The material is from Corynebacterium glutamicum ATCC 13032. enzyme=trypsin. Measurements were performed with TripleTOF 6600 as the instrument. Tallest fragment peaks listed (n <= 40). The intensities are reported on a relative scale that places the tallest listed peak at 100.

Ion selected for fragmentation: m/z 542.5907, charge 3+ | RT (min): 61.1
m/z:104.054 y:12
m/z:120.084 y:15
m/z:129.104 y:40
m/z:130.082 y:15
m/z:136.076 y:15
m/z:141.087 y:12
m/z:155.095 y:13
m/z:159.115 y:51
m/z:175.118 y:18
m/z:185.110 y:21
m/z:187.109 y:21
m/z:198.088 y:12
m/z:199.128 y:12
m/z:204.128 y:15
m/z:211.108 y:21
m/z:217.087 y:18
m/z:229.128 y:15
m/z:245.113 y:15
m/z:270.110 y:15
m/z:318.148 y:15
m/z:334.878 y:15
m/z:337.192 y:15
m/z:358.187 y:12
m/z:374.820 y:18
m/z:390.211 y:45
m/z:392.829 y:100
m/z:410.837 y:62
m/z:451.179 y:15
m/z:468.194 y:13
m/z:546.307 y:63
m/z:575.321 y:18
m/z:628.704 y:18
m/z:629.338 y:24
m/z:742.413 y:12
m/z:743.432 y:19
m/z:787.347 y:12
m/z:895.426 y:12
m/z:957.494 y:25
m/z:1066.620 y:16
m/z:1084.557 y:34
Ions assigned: 175.118: y1, 390.211: y4, 546.307: y6, 187.109: b2, 318.148: b3, 229.128: y2-NH3, 629.338: y7-CH4SO, 159.115: a2, 104.054: imm. M
Candidate peptides: {"SVMSEAGSALM[Oxidation]GVGSAR": "strong, 85%", "none of these": "very weak, 15%"}
Monoisotopic mass: 1624.7549 Da; Explained intensity: 29%; Backbone bonds with an ion: 5 of 16; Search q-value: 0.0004; Protein match: Cell division protein FtsZ (ftsZ, P94337); Location: 213-229